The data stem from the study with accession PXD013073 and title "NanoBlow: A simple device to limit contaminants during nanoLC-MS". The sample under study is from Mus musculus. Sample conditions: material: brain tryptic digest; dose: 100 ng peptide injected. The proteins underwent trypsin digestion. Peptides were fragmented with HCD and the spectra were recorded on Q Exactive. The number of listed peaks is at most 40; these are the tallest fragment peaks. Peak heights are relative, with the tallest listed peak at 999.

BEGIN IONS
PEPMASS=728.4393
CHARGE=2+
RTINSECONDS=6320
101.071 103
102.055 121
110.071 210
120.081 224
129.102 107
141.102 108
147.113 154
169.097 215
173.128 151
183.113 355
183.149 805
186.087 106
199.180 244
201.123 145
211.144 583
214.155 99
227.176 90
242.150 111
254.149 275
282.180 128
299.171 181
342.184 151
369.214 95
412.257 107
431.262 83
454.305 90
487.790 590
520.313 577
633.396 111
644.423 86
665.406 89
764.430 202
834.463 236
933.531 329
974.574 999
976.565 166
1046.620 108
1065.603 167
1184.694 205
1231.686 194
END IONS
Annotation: 147.113 is y1, 520.313 is y4, 633.396 is y5, 764.430 is y6, 974.574 is y8, 487.790 is y8++, 201.123 is b2, 369.214 is b4, 129.102 is y1-H2O, 183.113 is b2-H2O, 254.149 is b3-H2O, 173.128 is a2, 141.102 is int AP-CO, 169.097 is int AP, 183.149 is int PL-CO, 211.144 is int PL, 282.180 is int APL, 342.184 is int PIM, 665.406 is int PLPIML
Proposed peptide: LSAPLPIMLPLYK
ID confidence: almost certain, 99%
From protein: Glycerol-3-phosphate dehydrogenase, mitochondrial (Gpd2, Q64521); Residues: 154-166; Species: Mus musculus; Measured neutral mass: 1454.864 Da